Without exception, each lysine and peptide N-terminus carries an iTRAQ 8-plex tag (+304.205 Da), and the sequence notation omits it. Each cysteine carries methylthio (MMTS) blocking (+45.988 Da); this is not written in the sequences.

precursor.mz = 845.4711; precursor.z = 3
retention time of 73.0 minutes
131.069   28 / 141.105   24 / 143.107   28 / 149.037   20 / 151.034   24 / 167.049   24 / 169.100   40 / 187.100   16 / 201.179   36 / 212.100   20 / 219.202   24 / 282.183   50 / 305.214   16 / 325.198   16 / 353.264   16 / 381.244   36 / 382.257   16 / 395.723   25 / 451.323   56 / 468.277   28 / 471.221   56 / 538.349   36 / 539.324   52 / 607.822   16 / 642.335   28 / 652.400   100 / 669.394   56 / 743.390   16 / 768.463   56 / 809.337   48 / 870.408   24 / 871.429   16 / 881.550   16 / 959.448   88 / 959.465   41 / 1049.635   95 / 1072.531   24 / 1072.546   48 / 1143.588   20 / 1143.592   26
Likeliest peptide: YAICSALAASALPALVMSK - 99%
PTMs: only the fixed ones
Theoretical neutral mass: 2533.3932 Da
Precursor mass error: -0.7 ppm
Bond coverage: 11 of 18
Taxon: Homo sapiens
Precursor neutral mass: 2533.391 Da
Interpreted peaks:
y1 451.323
y2 538.349
y3 669.394
y4 768.463
y5 881.550
y7 1049.635
b1 468.277
b3 652.400
b6 959.465
b7 1072.546
b8 1143.588
b5-18 870.408
internal ALP 282.183
intact tag 305.214

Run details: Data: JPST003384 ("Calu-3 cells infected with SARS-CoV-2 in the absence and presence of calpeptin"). Sampled organism(s): Homo sapiens. Recorded for this sample: strain: Calu-3; material: cells. Protein cleavage by trypsin. The mass spectrometer was TripleTOF 5600.